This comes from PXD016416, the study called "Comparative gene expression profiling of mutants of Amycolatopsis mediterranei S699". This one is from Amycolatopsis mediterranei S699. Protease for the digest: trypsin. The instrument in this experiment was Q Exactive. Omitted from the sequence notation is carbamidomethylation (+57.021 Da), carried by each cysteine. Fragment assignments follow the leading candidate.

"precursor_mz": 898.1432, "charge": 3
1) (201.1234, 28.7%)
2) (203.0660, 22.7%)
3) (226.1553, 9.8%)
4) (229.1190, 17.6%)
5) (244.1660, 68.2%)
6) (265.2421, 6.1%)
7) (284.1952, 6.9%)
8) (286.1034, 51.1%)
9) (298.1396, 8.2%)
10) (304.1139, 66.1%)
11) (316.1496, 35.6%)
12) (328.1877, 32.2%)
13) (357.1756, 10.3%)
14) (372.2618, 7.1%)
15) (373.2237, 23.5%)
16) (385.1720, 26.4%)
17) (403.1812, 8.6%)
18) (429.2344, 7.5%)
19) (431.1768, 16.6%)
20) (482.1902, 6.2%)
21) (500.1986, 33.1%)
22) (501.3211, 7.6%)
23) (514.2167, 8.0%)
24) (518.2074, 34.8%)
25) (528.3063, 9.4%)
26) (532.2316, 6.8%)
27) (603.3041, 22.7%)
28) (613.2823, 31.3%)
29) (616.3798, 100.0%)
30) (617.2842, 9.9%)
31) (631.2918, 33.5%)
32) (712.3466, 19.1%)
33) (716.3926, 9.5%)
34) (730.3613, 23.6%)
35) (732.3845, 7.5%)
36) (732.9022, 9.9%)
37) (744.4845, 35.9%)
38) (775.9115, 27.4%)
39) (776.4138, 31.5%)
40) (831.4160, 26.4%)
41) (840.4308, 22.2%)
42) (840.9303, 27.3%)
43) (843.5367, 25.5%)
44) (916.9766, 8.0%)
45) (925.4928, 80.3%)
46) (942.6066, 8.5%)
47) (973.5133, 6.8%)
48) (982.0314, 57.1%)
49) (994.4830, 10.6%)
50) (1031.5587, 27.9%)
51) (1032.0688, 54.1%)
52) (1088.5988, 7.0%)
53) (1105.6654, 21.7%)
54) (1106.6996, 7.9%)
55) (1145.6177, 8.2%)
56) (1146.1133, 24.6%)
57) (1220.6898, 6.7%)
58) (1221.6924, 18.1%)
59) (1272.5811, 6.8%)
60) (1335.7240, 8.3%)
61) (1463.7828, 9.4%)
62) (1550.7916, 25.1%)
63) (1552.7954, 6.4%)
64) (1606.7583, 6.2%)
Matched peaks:
y2	244.1660
y3	372.2618
y5	616.3798
y6	744.4845
y7	843.5367
y8	942.6066
y9	1105.6654
y10	1220.6898
y11	1335.7240
y13	1463.7828
y13²⁺	732.3845
y14	1550.7916
y14²⁺	775.9115
y15²⁺	840.4308
y17²⁺	925.4928
y18²⁺	982.0314
y19²⁺	1031.5587
y21²⁺	1145.6177
b2	203.0660
b3	304.1139
b4	403.1812
b5	518.2074
b6	631.2918
b7	730.3613
y2-H2O	226.1553
y15-H2O²⁺	831.4160
y17-NH3²⁺	916.9766
y18-NH3²⁺	973.5133
b3-H2O	286.1034
b4-H2O	385.1720
b5-H2O	500.1986
b6-H2O	613.2823
b7-H2O	712.3466
TV internal	201.1234
DI internal	229.1190
LGL internal	284.1952
DTV-H2O internal	298.1396
DTV internal	316.1496
VDI internal	328.1877
KPF internal	373.2237
TVDI internal	429.2344
DTVD internal	431.1768
y14²⁺+i	776.4138
y15²⁺+i	840.9303
y19²⁺+i	1032.0688
Candidate sequences:
1. SDTVDIVLGLESGADDYVVKPFKPK	0.99
Mods: none; Molecular formula: C122H194N28O40; Calculated monoisotopic mass: 2691.4007 Da; Precursor error: +2.6 ppm; Share of listed intensity explained: 86%; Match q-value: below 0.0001; Taxon: Amycolatopsis mediterranei